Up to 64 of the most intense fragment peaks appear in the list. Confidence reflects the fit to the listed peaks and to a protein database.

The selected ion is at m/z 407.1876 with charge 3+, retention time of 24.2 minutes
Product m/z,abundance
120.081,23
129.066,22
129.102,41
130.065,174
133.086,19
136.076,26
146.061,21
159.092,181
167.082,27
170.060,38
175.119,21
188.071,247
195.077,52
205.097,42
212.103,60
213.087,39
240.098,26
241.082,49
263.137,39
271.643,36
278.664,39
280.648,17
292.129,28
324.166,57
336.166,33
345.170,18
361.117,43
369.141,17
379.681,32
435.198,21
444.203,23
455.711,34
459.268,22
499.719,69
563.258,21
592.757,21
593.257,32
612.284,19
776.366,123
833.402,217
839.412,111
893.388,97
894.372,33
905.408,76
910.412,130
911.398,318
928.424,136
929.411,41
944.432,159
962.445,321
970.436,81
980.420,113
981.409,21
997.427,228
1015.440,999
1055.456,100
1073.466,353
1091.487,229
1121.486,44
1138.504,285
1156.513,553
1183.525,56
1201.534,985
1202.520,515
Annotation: 205.097 y1, 292.129 y2, 563.258 y4, 833.402 y6, 962.445 y7, 1091.487 y8, 928.424 b7, 944.432 y7-H2O, 240.098 b2-H2O, 241.082 b2-NH3, 369.141 b3-H2O, 910.412 b7-H2O, 911.398 b7-NH3, 455.711 b7-H2O 2+, 499.719 b8-NH3 2+, 159.092 W immonium
Peptide candidates: {"QEENRRDSW": "99%"}
Theoretical neutral mass: 1218.5378 Da | Error: +2.6 ppm | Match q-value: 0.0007 | Protein match: Integrin alpha-4 (ITGA4, P13612) | Protein's organism: Homo sapiens | Precursor neutral mass: 1218.541 Da | Order taken from the database: N4-R5, R6-D7

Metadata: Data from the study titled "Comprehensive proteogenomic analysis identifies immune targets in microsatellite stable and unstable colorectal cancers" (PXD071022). The sample comes from Homo sapiens. Recorded for this sample: material: primary tumor tissue (colon); clinical group: colorectal adenocarcinoma; extract: HLA class I peptides (W6/32 immunoprecipitation). Protease treatment was omitted before the peptides were measured. Mass spectrometer: Orbitrap Ascend.